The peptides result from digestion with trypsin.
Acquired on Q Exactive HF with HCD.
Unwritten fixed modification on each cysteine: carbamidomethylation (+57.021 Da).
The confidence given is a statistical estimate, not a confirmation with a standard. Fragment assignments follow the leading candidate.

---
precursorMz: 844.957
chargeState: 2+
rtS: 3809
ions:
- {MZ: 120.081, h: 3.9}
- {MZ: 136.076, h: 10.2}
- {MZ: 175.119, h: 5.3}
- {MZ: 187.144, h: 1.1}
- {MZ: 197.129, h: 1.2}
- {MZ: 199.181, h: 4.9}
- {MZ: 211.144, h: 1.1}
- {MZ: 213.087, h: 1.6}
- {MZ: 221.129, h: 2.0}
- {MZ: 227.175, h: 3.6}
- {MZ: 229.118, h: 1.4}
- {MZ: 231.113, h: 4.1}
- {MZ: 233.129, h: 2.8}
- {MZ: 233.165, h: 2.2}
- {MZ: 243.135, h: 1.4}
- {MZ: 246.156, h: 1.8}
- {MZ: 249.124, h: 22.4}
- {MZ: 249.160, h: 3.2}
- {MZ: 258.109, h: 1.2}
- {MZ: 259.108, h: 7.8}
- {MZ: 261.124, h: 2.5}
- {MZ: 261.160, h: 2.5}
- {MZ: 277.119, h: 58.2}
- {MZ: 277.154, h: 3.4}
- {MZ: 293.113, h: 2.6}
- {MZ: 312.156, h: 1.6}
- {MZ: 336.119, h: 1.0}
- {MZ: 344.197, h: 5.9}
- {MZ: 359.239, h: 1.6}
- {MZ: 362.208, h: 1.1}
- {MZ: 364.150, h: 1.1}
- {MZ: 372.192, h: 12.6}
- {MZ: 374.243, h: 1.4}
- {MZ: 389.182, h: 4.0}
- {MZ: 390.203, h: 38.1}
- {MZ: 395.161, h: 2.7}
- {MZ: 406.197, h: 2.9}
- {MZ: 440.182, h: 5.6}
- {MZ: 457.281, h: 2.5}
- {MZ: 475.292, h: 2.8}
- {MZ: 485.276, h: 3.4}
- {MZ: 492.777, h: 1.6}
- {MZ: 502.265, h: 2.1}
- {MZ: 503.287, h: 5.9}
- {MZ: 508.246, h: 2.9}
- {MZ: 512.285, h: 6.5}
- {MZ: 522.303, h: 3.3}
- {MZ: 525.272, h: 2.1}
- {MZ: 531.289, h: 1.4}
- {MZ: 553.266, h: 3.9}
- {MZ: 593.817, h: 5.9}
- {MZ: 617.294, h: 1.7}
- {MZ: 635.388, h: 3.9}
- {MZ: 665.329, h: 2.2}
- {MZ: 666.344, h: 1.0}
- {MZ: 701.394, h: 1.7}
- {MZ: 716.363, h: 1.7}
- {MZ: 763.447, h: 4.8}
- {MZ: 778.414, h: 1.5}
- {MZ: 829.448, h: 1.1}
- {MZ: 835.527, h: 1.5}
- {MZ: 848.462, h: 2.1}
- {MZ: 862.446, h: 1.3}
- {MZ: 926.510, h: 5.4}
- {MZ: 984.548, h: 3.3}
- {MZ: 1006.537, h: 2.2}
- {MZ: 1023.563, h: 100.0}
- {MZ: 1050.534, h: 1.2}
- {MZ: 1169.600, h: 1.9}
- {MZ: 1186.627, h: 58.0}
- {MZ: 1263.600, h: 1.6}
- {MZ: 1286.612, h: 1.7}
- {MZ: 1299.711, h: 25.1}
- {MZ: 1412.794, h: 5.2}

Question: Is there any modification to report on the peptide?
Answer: Nope.

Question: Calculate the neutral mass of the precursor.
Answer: 1687.899 Da = 2 × (m/z − 1.00728).

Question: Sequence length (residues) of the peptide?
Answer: 13 residues in total.

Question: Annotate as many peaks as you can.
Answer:
175.119 → y1 +R
246.156 → y2 +A
359.239 → y3 +L
522.303 → y4 +Y
635.388 → y5 +I
763.447 → y6 +Q
926.510 → y7 +Y
1023.563 → y8 +P
512.285 → y8^2+
1186.627 → y9 +Y
593.817 → y9^2+
1299.711 → y10 +I
1412.794 → y11 +I
277.119 → b2 +EF
390.203 → b3 +I
503.287 → b4 +I
666.344 → b5 +Y
1006.537 → y8-NH3
1169.600 → y9-NH3
259.108 → b2-H2O
372.192 → b3-H2O
485.276 → b4-H2O
249.124 → a2
362.208 → a3
475.292 → a4
199.181 → internal II-CO
227.175 → internal II
233.129 → internal YP-CO
233.165 → internal FI-CO
249.160 → internal IY-CO
261.124 → internal YP
261.160 → internal FI
277.154 → internal IY
374.243 → internal FII
389.182 → internal PYQ
502.265 → internal PYQI
665.329 → internal PYQIY
778.414 → internal PYQIYL
120.081 → F immonium
136.076 → Y immonium

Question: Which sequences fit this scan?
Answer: EFIIYPYQIYLAR
Probability: 99%

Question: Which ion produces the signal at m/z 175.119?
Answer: The ion y1 accounts for m/z 175.119: the last residue (R), charge 1+.